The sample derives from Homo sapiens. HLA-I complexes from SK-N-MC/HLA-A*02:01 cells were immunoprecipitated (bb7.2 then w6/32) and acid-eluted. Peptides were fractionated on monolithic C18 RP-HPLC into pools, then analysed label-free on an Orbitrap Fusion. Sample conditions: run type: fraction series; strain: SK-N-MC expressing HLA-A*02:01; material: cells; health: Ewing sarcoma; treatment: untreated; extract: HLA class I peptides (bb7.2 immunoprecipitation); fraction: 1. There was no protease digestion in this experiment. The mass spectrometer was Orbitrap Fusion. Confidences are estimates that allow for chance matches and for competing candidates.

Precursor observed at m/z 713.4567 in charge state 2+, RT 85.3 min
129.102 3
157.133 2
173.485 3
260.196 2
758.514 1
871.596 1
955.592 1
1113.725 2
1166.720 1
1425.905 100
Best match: ALQELLSKGLIKL [90%]
Modifications: none; Calculated monoisotopic mass: 1424.8967 Da; Mass error: +1.5 ppm; Protein match: Small ribosomal subunit protein eS25 (RPS25, P62851); Location: 87-99; Precursor neutral mass: 1424.899 Da; Residues the ladder does not order: A1-Q3, E4-L5, S7-I11, K12-L13
Labelled peaks: 260.196 (y2), 758.514 (y7), 871.596 (y8), 1113.725 (y10), 1166.720 (b11), 157.133 (a2), 1425.905 (p)